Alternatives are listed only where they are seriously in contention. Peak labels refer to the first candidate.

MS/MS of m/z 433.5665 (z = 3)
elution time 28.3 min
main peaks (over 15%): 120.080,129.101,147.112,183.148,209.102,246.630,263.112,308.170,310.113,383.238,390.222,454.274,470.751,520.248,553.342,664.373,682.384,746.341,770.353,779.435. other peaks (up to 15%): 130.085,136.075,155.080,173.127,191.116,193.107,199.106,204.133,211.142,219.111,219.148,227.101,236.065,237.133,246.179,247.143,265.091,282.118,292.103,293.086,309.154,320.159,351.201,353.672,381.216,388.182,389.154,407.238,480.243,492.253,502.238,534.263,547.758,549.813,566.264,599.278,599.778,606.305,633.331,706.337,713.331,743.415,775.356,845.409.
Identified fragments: [(147.112, "y1 +K"), (246.179, "y2 +V"), (383.238, "y3 +H"), (454.274, "y4 +A"), (553.342, "y5 +V"), (682.384, "y6 +E"), (779.435, "y7 +P"), (390.222, "y7^2"), (310.113, "b2 +(cam)-DH"), (520.248, "b4 +PL"), (309.154, "b5^2 +P"), (746.341, "b6 +E"), (845.409, "b7 +V"), (129.101, "y1-H2O"), (130.085, "y1-NH3"), (664.373, "y6-H2O"), (381.216, "y7-H2O^2"), (292.103, "b2-H2O"), (389.154, "b3-H2O"), (502.238, "b4-H2O"), (282.118, "a2"), (492.253, "a4"), (183.148, "internal PL-CO"), (199.106, "internal PE-CO"), (209.102, "internal AH"), (211.142, "internal PL"), (227.101, "internal PE"), (237.133, "internal HV"), (308.170, "internal VAH"), (407.238, "internal VAHV"), (534.263, "internal PEVAH"), (633.331, "internal PEVAHV")]
Peptide: (cam)-DHPLPEVAHVK
Confidence: toss-up
Other contenders: DH(cam)PLPEVAHVK - long shot
Neutral mass: 1297.678 Da

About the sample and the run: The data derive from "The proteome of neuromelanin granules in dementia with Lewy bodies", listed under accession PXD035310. Sample from Homo sapiens. Proteins were cut into peptides with trypsin. Instrument = Orbitrap Fusion Lumos; fragmentation = HCD.